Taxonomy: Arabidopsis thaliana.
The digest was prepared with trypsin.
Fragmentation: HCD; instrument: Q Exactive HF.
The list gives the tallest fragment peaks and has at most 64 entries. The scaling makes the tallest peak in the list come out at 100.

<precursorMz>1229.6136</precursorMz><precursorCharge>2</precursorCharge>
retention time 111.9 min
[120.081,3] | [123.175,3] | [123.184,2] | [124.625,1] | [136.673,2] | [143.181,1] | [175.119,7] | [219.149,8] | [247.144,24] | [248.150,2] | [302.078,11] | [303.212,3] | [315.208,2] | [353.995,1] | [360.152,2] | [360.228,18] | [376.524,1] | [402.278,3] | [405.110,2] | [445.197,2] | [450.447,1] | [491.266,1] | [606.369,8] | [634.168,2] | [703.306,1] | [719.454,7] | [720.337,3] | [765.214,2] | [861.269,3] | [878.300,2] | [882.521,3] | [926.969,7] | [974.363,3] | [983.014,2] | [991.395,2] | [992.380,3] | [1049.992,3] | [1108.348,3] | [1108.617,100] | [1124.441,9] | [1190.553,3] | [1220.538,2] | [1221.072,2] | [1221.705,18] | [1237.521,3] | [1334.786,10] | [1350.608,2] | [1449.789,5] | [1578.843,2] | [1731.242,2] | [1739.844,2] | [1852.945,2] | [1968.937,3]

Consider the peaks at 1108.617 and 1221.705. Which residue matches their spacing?
The step is 113.088; leucine or isoleucine (L/I) has residue mass 113.084 and matches it.

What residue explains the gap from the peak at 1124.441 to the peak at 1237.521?
It works out to 113.080, which fits leucine or isoleucine (L/I) (residue mass 113.084).

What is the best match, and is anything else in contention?
VFIMDNC[Carbamidomethyl]EDIIPDYLGFVKGI
Confidence: 90%
Competing matches: nothing close

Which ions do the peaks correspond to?
120.081  F immonium
219.149  a2
247.144  b2
360.228  b3
405.110  int(C[Carbamidomethyl]ED)
491.266  b4
703.306  b6-NH3
720.337  b6
926.969  y16(2+)
991.395  b8-H2O
992.380  b8-NH3
1049.992  y18(2+)
1108.617  y10
1124.441  b9
1221.072  precursor-NH3(2+)
1221.705  y11
1237.521  b10
1334.786  y12
1350.608  b11
1449.789  y13
1578.843  y14
1852.945  y16

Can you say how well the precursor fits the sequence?
Since the calculated m/z is 1229.6053, the error works out to +6.8 ppm.

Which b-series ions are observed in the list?
b2, b3, b4, b6, b9, b10 and b11.

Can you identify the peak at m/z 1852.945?
m/z 1852.945 is assigned as y16, that is, the last 16 residues (NCEDIIPDYLGFVKGI), charge 1+.

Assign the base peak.
Identity of m/z 1108.617: y10 - the last 10 residues (PDYLGFVKGI), charge 1+.